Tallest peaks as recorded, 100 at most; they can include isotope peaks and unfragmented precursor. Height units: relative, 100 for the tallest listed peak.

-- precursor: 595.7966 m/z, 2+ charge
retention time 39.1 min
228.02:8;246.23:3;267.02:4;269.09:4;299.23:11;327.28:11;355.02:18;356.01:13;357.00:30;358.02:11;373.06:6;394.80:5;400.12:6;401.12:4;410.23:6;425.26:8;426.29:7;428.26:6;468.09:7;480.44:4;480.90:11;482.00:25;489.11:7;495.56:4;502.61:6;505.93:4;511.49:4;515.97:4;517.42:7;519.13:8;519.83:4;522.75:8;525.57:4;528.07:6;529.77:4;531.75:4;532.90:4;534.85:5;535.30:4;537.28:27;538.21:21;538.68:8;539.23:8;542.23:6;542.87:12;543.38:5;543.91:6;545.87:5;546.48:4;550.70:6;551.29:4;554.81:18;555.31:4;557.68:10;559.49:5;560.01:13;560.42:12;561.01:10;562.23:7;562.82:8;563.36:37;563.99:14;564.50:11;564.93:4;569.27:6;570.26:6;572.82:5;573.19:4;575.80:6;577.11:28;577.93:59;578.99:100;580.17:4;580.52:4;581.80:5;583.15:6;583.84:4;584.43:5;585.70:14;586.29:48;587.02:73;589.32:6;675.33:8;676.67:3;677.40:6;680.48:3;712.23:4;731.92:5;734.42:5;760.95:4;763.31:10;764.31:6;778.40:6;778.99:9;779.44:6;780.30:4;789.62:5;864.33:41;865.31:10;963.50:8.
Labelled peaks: 246.23: y_2; 763.31: y_6; 864.33: y_7; 963.50: y_8; 538.68: y_9^2; 327.28: b_4; 428.26: b_5; 410.23: b_5-H2O; 570.26: b_6-H2O; 299.23: a_4; 587.02: precursor-H2O^2; 764.31: y_6 M+1; 865.31: y_7 M+1
Candidates:
* GGLVTC(cam)DEIAR, confident
PTMs: carbamidomethylation on C6; Formula: C48H83N15O18S; Calculated monoisotopic mass: 1189.5761 Da; Precursor mass error: +2.1 ppm; Backbone bonds with an ion: 5 of 10; Precursor neutral mass: 1189.579 Da; Order not fixed by the main ion series: C6-I9, A10-R11

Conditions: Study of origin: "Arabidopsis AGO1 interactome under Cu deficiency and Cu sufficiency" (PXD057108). The biological source of the sample is Arabidopsis thaliana. Experimental condition: strain: Col-0; material: seedlings; time: 12 days growth; extract: Strep-Tactin affinity purification of TST-AGO1 complexes. Proteins were digested with trypsin. Recorded with CID fragmentation (instrument: Orbitrap Fusion). Fragment m/z values are accurate only to about 0.5.